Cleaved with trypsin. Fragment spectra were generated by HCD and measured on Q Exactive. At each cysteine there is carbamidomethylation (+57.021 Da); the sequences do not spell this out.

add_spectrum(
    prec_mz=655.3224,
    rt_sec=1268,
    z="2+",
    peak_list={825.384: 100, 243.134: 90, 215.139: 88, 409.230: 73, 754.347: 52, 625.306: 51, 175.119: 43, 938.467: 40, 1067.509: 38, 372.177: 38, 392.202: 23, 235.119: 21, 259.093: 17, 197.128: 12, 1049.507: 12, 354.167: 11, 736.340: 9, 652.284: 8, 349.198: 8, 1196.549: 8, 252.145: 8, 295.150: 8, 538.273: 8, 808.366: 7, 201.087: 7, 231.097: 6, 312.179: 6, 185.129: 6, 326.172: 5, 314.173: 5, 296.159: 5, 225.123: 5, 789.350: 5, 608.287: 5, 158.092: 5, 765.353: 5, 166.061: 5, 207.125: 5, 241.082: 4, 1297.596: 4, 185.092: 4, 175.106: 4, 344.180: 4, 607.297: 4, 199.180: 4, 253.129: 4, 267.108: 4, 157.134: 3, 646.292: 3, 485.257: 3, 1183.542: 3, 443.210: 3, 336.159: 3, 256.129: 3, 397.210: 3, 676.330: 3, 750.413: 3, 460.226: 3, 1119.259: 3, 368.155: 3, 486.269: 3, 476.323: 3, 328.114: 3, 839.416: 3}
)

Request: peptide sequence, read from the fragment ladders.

Converting the precursor at m/z 655.3224 (2+) to neutral mass gives 1308.630 Da.

y ladder (C-terminus first), start = water + proton (19.018):
y1 175.119: +156.101 = R
y2 312.179: +137.060 = H
y3 409.230: +97.051 = P
y4 538.273: +129.043 = E
y5 625.306: +87.033 = S
y6 754.347: +129.041 = E
y7 825.384: +71.037 = A
y8 938.467: +113.083 = L/I
y9 1067.509: +129.042 = E
y10 1196.549: +129.040 = E
From: last y ion; to: whole peptide (MH+); difference: 113.09 = L/I

b ladder as read from the N-terminus, with a proton (1.007) as the base:
b2 243.134: +242.127 = a gap that may be E + L/I, or K + N (this step gives no order)
b3 372.177: +129.043 = E
b4 485.257: +113.080 = L/I

The matching peptide is LEELAESEPHR; 1308.631 Da is its calculated mass. The steps do not tell L from I, so the letters chosen there are not shown by the ladders.

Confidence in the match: very high
Identified fragments:
825.384  y7
243.134  b2
215.139  a2
409.230  y3
754.347  y6
625.306  y5
175.119  y1
938.467  y8
1067.509  y9
372.177  b3
392.202  y3-NH3
235.119  int(PH)
259.093  int(EE)
1049.507  y9-H2O
354.167  b3-H2O
736.340  y6-H2O
1196.549  y10
295.150  y2-NH3
538.273  y4
808.366  y7-NH3
201.087  int(AE)
231.097  int(EE-CO)
312.179  y2
185.129  int(LA)
314.173  int(ELA)
296.159  int(ELA-H2O)
225.123  b2-H2O
158.092  y1-NH3
207.125  int(PH-CO)
241.082  int(EE-H2O)
344.180  a3
607.297  y5-H2O
157.134  int(LA-CO)
485.257  b4
443.210  int(EELA)